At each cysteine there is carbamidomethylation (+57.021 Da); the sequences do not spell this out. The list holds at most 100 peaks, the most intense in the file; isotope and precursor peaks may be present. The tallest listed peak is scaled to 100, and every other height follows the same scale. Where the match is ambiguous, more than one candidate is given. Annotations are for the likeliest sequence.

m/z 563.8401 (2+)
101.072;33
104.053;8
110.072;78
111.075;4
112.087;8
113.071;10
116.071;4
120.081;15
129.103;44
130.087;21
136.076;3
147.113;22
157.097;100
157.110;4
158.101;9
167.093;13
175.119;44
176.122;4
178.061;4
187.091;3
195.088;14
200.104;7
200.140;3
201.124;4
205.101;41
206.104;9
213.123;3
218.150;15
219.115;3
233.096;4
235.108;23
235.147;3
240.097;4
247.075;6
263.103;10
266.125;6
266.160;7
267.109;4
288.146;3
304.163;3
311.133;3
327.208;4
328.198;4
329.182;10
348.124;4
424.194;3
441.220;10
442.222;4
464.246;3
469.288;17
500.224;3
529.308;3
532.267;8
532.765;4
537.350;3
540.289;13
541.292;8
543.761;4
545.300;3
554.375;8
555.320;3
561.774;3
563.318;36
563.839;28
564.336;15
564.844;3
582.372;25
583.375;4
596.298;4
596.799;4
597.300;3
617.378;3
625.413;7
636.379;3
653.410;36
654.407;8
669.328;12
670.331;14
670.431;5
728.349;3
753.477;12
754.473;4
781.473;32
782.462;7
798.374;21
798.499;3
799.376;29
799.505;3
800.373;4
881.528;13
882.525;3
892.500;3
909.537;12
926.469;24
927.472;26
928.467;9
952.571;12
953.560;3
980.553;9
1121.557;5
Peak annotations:
147.113,y1+ +K
218.150,y2+ +A
545.300,y5+ +AQQ
469.288,b4+
582.372,b5+ +L
653.410,b6+ +A
327.208,b6++
781.473,b7+ +Q
129.103,y1-H2O+
130.087,y1-NH3+
200.140,y2-H2O+
201.124,y2-NH3+
328.198,y3-H2O+
329.182,y3-NH3+
636.379,b6-NH3+
892.500,b8-NH3+
554.375,a5+
625.413,a6+
753.477,a7+
555.320,precursor-NH3++
563.839,precursor++
101.072,immonium Q
112.087,immonium R-NH3
564.336,precursor++ isotope
583.375,b5+ isotope
Rank 1: RLAQLAQQAK (confidence 0.99)
Mods: none
Formula: C48H87N17O14
Theoretical neutral mass: 1125.6618 Da
Precursor error: +3.4 ppm
Matched intensity: 31%
Bond coverage: 6 of 9
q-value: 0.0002
From protein: Electron transfer protein 1 (NCU04817, Q7S6L8)
Organism: Neurospora crassa
Observed mass: 1125.666 Da

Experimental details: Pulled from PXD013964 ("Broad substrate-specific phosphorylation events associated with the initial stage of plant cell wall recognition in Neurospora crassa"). The sample was obtained from Neurospora crassa. Conditions of this sample: strain: FGSC 2489; genotype: wild type; medium: Vogel's salts, pre-grown on 2% sucrose; treatment: D-galacturonic acid + L-rhamnose; dose: 1 mM each; time: 2 minute. Protease for the digest: trypsin. Which instrument? Q Exactive.